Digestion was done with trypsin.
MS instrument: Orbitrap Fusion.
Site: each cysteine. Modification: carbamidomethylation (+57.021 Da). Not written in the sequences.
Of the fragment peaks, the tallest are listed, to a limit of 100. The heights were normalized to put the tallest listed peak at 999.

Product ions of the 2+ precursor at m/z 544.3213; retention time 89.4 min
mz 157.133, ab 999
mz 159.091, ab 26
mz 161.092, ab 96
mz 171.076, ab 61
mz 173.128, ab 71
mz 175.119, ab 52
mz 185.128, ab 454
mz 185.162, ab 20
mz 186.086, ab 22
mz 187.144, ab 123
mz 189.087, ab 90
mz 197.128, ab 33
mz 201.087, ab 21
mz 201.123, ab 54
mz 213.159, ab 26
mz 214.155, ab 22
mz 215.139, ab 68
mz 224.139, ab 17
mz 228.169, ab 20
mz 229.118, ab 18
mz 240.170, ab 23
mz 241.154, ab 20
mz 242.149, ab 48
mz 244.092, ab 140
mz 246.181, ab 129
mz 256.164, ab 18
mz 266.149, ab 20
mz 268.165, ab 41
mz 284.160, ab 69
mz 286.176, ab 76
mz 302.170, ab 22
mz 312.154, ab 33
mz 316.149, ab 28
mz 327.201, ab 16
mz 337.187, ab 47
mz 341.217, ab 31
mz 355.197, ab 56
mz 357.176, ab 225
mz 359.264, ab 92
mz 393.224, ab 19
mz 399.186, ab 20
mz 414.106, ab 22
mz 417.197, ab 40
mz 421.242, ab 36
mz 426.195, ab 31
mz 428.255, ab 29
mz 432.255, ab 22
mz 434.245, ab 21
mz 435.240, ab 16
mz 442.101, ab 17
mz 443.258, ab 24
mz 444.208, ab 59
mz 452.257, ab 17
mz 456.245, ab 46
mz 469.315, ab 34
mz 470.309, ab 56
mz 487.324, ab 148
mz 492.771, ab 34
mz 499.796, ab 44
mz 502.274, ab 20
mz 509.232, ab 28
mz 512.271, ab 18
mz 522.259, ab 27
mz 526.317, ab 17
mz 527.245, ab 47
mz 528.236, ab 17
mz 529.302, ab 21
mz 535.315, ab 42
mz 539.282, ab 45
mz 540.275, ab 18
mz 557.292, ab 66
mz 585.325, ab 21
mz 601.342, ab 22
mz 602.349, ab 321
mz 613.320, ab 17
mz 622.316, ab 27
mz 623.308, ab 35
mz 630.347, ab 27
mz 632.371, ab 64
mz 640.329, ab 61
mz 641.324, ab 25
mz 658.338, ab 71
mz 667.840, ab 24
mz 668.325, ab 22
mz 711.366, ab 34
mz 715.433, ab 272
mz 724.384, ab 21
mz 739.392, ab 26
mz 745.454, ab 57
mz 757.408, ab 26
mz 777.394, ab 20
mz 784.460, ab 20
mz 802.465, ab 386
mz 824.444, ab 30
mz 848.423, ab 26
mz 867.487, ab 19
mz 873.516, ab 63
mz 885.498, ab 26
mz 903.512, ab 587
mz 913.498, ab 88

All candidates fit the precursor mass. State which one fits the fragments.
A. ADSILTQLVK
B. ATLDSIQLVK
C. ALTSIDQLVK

Select C (ALTSIDQLVK).

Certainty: 0.99
Annotation:
157.133,a2
161.092,int(TS-CO)
171.076,int(TS-H2O)
173.128,int(SI-CO)
185.128,b2
187.144,int(LT-CO)
189.087,int(TS)
197.128,int(LT-H2O)
201.123,int(SI)
213.159,int(LV)
214.155,int(QL-CO)
215.139,int(LT)
228.169,y2-H2O
229.118,int(ID)
242.149,int(QL)
244.092,int(DQ)
246.181,y2
268.165,b3-H2O
284.160,int(LTS-H2O)
286.176,b3
302.170,int(LTS)
316.149,int(SID)
341.217,int(QLV)
355.197,b4-H2O
357.176,int(IDQ)
359.264,y3
393.224,y7-NH3^2+
417.197,int(TSID)
443.258,y8-H2O^2+
444.208,int(SIDQ)
452.257,y8^2+
456.245,int(DQLV)
469.315,y4-H2O
487.324,y4
499.796,y9-H2O^2+
535.315,precursor-H2O^2+
585.325,y5-NH3
602.349,y5
711.366,b7-H2O
715.433,y6
784.460,y7-H2O
802.465,y7
824.444,b8-H2O
885.498,y8-H2O
903.512,y8